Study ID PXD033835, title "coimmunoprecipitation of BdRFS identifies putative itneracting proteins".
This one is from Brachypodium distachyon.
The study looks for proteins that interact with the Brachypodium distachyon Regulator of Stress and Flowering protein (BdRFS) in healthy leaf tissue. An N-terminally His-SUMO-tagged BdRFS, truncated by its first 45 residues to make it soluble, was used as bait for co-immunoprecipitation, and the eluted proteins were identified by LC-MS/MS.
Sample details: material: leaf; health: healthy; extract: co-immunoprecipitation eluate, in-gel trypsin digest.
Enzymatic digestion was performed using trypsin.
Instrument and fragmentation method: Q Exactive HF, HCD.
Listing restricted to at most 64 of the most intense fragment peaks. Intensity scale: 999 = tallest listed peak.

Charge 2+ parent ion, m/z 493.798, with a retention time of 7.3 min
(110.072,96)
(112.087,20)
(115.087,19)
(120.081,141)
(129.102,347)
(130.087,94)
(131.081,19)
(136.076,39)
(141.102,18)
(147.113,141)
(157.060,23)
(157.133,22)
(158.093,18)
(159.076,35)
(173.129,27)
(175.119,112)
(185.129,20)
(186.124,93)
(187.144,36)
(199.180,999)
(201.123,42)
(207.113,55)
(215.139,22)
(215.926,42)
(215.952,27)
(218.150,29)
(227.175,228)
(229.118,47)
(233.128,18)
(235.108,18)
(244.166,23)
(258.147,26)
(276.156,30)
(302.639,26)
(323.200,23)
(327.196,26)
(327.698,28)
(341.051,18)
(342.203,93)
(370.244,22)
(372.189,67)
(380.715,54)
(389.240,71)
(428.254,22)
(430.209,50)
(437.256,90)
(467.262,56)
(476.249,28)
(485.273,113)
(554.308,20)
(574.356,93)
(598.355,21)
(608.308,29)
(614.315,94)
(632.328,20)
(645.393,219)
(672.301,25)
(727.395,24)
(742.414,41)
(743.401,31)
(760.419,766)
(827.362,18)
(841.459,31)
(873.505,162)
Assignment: LLDAGKLEK, probability 99%
PTMs: none
Formula: C44H79N11O14
Theoretical neutral mass: 985.5808 Da
Share of listed intensity explained: 72%
From protein: Plastocyanin-like domain-containing protein (LOC100839694, I1HBL0)
Residues: 33-41
Protein's organism: Brachypodium distachyon
Residues the ladder does not order: G5-K6
Ions assigned: 147.113: y1 | 276.156: y2 | 389.240: y3 | 574.356: y5 | 645.393: y6 | 323.200: y6(2+) | 760.419: y7 | 380.715: y7(2+) | 873.505: y8 | 437.256: y8(2+) | 227.175: b2 | 342.203: b3 | 598.355: b6 | 129.102: y1-18 | 130.087: y1-17 | 258.147: y2-18 | 742.414: y7-18 | 743.401: y7-17 | 428.254: y8-18(2+) | 199.180: a2 | 186.124: GK internal | 201.123: LD-28 internal | 229.118: LD internal | 370.244: AGKL internal | 372.189: DAGK internal